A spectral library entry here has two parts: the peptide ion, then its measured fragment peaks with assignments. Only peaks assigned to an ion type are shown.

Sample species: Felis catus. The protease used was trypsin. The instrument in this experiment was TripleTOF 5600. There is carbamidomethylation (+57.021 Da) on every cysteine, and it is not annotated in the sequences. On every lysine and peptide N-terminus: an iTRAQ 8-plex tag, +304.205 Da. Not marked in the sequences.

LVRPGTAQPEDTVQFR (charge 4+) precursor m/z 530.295
158.095 43 y1-NH3+
175.122 100 y1+
305.212 43 intact tag
322.182 19 y2+
418.295 39 b1+
433.222 36 y3-NH3+
450.239 21 y3+
455.785 20 b6-H2O++
564.344 27 b8++
633.348 16 y5-NH3+
650.357 69 y5+
765.393 47 y6+
928.588 26 b6+
971.622 27 a7+
991.499 15 y8+
999.622 27 b7+
P(correct): 0.99